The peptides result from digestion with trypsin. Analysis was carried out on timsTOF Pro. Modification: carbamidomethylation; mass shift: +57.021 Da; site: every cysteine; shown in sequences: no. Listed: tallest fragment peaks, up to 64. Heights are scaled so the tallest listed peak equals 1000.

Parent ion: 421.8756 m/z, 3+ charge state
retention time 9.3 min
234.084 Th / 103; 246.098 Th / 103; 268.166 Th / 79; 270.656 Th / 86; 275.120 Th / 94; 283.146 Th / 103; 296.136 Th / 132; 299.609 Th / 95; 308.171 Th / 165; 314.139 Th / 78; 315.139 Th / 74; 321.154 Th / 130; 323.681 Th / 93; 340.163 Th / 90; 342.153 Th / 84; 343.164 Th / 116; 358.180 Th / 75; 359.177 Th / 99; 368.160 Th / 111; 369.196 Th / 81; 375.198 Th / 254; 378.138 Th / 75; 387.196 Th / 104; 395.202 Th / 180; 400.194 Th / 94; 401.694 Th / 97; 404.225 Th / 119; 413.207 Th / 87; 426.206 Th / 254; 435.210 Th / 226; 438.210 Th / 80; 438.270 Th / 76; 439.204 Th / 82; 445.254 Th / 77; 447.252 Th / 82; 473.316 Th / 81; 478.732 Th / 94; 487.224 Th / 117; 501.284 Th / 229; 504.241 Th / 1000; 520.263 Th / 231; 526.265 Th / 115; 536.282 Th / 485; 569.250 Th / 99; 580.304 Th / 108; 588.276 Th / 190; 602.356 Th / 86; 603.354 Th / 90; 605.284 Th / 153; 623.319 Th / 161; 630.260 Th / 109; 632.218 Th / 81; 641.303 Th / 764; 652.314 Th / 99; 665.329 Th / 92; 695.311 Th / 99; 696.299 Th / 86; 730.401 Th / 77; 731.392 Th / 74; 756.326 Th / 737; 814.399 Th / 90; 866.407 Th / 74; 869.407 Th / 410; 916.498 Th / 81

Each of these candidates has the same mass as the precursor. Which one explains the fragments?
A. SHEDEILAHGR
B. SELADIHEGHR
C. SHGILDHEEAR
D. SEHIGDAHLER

C

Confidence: secure
Interpreted peaks:
mz,ion
375.198,y3
504.241,y4
641.303,y5
321.154,y5 2+
756.326,y6
869.407,y7
435.210,y7 2+
520.263,y9 2+
395.202,b4
623.319,b6
426.206,y7-H2O 2+
308.171,internal HGI